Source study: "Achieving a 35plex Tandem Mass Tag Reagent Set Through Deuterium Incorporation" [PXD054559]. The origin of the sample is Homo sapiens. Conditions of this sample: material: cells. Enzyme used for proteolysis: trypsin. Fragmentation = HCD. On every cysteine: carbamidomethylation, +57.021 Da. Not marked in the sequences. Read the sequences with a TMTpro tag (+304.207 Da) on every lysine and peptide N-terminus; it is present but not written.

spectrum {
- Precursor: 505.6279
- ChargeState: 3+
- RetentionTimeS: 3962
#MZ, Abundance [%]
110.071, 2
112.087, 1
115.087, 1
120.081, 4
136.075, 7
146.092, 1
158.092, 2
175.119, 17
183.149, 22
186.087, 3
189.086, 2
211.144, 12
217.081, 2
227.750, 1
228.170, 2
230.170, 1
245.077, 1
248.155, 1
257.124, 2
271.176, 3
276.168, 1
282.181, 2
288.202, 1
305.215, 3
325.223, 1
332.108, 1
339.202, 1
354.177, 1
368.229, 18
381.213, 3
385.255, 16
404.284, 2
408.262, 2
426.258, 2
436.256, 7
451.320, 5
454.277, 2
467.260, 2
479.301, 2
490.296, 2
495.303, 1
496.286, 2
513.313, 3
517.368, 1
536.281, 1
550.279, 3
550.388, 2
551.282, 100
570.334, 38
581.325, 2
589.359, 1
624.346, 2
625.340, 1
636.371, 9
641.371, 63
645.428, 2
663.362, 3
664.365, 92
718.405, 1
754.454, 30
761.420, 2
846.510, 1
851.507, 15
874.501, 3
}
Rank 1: MDLPLAGQPLR
How sure: 0.99
Modifications: only the fixed ones; Molecular formula: C61[13C]7H116N16[15N]2O18S; Error: +0.5 ppm; Explained intensity: 88%; Cleavages seen: 10 of 10; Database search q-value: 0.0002; Residues the ladder does not order: none
Assignments: 551.282 (b2) | 664.365 (b3) | 641.371 (y6) | 570.334 (y5) | 754.454 (y7) | 183.149 (LP-CO internal) | 368.229 (y3-NH3) | 175.119 (y1) | 385.255 (y3) | 851.507 (y8) | 211.144 (LP internal) | 636.371 (a3) | 436.256 (b1) | 305.215 (cleaved tag) | 271.176 (y2-NH3) | 186.087 (GQ internal) | 513.313 (y4) | 874.501 (b5) | 467.260 (PLAGQ internal) | 158.092 (y1-NH3) | 257.124 (AGQ internal) | 282.181 (PLA internal) | 761.420 (b4) | 496.286 (y4-NH3) | 624.346 (y6-NH3) | 426.258 (y8++) | 408.262 (a1) | 288.202 (y2) | 495.303 (y4-H2O) | 846.510 (a5) | 339.202 (QPL internal) | 112.087 (immonium R-NH3) | 354.177 (AGQP internal)